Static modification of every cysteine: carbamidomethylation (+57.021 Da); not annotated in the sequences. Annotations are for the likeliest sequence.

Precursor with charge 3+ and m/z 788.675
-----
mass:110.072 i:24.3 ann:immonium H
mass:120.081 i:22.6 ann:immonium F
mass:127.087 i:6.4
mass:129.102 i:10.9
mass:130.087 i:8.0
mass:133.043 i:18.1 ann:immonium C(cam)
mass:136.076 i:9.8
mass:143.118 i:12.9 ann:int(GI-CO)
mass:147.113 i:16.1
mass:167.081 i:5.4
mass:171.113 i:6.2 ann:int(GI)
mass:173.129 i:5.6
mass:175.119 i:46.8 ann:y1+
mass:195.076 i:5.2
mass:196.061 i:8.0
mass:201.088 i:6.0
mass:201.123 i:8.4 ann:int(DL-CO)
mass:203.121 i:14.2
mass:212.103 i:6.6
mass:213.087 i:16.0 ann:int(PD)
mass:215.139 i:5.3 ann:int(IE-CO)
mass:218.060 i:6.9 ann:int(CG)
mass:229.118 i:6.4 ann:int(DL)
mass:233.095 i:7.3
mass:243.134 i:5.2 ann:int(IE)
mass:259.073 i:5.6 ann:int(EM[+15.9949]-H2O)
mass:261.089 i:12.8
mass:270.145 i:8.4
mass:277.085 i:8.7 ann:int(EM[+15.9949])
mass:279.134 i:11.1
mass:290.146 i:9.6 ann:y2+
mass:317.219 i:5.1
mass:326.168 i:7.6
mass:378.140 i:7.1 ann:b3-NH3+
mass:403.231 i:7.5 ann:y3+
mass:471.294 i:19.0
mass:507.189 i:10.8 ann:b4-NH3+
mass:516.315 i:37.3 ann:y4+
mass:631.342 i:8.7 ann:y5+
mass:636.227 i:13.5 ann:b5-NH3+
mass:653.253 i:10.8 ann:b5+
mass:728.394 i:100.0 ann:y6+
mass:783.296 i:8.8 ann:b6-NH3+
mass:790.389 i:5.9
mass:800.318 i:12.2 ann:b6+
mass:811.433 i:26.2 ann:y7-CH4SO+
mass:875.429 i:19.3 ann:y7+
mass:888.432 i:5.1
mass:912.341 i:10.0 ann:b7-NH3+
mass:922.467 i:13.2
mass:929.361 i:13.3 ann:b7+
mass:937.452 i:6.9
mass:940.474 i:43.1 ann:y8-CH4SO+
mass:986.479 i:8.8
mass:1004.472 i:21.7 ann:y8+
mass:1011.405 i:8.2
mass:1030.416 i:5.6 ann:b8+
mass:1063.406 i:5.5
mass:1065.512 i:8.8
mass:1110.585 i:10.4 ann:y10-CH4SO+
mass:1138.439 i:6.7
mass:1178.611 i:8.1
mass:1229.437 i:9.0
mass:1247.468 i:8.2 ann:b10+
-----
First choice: QEHEEFETCGIEM[+15.9949]PDLLDR
Certainty: 99%
Molecular formula: C98H150N26O38S2
Calculated monoisotopic mass: 2363.0046 Da
Matched intensity: 69%
Backbone bonds with an ion: 13 of 18
Observed mass: 2363.003 Da
Order not fixed by the main ion series: Q1-E5, C9-G10

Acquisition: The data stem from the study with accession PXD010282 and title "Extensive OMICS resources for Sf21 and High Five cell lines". The study covers Spodoptera frugiperda and Trichoplusia ni. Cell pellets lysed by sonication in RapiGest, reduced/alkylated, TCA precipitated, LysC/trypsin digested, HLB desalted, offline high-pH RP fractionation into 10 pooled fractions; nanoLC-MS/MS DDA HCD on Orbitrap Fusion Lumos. The protein sample was treated with trypsin for digestion. Peaks come from MaxQuant's processed lists, in which most multiply charged fragments are given as 1+.